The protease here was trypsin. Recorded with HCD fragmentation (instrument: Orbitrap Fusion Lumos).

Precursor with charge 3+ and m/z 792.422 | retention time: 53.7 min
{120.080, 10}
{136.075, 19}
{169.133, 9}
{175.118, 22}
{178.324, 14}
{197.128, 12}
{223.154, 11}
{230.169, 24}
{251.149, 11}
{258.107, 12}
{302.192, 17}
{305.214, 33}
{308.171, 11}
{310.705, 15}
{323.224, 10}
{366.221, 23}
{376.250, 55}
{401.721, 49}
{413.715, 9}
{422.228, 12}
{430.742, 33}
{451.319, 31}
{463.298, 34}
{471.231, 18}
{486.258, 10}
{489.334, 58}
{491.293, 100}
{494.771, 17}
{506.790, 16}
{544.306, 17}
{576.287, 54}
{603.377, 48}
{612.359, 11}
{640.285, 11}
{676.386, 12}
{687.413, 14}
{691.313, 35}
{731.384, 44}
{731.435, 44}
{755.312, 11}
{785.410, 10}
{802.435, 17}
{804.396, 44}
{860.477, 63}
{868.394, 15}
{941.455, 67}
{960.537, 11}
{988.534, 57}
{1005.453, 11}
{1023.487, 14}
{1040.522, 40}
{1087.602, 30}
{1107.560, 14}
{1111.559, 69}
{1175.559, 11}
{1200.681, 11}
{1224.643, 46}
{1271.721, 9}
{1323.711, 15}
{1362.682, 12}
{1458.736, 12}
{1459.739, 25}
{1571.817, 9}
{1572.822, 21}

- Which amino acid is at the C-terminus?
  Arginine, written R.

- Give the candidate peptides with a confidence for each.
  [TMTpro]-ALNQEQVIAVHIDNGFM[Oxidation]R (90%)

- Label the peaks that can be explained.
  175.12: y1; 640.29: y5; 755.31: y6; 868.39: y7; 1005.45: y8; 1175.56: y10; 376.25: b1; 489.33: b2; 603.38: b3; 731.44: b4; 860.48: b5; 988.53: b6; 1087.60: b7; 1200.68: b8; 1271.72: b9; 576.29: y5-64; 691.31: y6-64; 804.40: y7-64; 941.46: y8-64; 1040.52: y9-64; 1111.56: y10-64; 1224.64: y11-64; 1323.71: y12-64; 960.54: a6; 308.17: int. AVH; 120.08: imm. F; 305.21: whole tag
Apparently also in the isolation window: [TMTpro]-ERPDLPPIQYEPVLC[Carbamidomethyl]SR (3+), giving 687.41: b3; 731.38: y6; 802.44: b4; 1023.49: y8; 1458.74: y12; 1571.82: y13